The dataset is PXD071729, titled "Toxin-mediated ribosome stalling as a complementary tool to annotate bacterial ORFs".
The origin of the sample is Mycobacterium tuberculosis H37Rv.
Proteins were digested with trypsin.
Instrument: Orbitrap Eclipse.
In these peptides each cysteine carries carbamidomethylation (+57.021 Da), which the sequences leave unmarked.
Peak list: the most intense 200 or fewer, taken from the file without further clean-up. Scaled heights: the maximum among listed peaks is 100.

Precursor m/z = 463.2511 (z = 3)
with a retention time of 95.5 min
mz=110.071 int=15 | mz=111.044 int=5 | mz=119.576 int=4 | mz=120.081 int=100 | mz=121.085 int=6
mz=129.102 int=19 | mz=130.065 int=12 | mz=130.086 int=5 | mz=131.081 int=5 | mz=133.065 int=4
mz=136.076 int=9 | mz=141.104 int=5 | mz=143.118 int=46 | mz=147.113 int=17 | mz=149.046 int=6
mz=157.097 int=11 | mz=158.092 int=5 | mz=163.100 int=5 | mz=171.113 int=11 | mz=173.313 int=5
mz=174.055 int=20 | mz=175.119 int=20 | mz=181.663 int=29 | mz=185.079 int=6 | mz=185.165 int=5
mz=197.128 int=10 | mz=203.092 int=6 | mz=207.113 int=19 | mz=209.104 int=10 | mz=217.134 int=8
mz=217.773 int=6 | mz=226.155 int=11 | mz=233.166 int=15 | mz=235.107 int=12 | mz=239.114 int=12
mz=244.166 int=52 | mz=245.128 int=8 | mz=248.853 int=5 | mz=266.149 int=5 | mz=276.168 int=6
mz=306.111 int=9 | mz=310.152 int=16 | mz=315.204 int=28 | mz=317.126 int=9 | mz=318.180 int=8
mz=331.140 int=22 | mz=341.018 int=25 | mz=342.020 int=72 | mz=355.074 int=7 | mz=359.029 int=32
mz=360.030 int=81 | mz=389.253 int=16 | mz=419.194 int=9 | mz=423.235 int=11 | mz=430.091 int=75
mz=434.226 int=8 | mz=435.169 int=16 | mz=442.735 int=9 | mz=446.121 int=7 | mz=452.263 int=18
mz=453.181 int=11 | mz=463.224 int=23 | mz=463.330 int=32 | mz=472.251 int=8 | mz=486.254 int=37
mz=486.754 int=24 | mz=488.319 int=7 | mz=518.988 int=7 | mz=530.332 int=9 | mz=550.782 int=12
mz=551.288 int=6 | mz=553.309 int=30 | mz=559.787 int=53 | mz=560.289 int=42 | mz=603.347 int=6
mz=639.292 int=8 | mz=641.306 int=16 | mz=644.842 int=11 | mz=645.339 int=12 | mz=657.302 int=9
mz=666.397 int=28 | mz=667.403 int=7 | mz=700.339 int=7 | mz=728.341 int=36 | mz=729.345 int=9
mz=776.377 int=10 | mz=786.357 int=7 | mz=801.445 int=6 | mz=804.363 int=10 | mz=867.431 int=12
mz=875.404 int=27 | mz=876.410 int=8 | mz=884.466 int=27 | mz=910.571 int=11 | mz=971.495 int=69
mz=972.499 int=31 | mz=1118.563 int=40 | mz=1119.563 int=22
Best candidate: VGIFSW[Dioxidation]ITHAPK
Match confidence: very likely
Modified residues: dioxidation on W6; Share of listed intensity explained: 47%; Bond coverage: 11 of 11; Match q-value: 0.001; Neutral mass: 1386.731 Da
Explained peaks:
mz,ion
110.07,immonium H
120.08,immonium F
121.09,immonium F iso1
129.10,a2
130.09,y1-NH3
147.11,y1
157.10,b2
226.16,y2-H2O
244.17,y2
310.15,internal-THA
315.20,y3
318.18,internal-GIF
419.19,internal-SW[Dioxidation]I
423.24,internal-ITHA
434.23,y7-NH3++
435.17,internal-FSW[Dioxidation]-H2O
442.74,y7++
452.26,y4
453.18,internal-FSW[Dioxidation]
486.25,y8++
486.75,y8++ iso1
550.78,y9-H2O++
551.29,y9-H2O++ iso1
553.31,y5
559.79,y9++
560.29,y9++ iso1
644.84,y11++
645.34,y11++ iso1
666.40,y6
667.40,y6 iso1
867.43,y7-NH3
884.47,y7
971.50,y8
972.50,y8 iso1
1118.56,y9
1119.56,y9 iso1